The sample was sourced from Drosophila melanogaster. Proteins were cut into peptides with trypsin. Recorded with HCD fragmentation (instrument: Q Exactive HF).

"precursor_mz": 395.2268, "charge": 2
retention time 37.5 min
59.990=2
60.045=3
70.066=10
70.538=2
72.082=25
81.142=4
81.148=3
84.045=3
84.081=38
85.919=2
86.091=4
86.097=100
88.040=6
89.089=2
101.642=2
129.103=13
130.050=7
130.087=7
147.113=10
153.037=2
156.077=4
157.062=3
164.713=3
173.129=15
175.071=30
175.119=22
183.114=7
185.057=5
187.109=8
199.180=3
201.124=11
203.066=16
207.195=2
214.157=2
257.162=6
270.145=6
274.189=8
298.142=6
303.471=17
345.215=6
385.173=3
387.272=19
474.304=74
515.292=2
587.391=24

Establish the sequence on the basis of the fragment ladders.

Precursor: m/z 395.2268; charge: 2+; neutral mass: 788.439 Da.

From a start of water plus a proton (19.018), the y ions read from the C-terminal end:
y1 175.119: +156.101 = R
y2 274.189: +99.070 = V
y3 387.272: +113.083 = L/I
y4 474.304: +87.032 = S
y5 587.391: +113.087 = L/I
From the last y ion up to MH+: 202.06 = a gap that fits D + S (order open)

From these steps alone: <202.06>LSLVR. L is written for L/I.

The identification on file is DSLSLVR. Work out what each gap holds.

DS weighs 202.059, for the gap of 202.06.
The peptide's calculated mass is 788.439 Da.

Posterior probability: 99%
What each peak is: 175.119 y1 | 274.189 y2 | 387.272 y3 | 474.304 y4 | 587.391 y5 | 203.066 b2 | 257.162 y2-17 | 185.057 b2-18 | 298.142 b3-18 | 385.173 b4-18 | 88.040 a1 | 175.071 a2 | 173.129 SL-28 internal | 183.114 SL-18 internal | 201.124 SL internal | 60.045 S immonium | 72.082 V immonium | 86.097 L/I immonium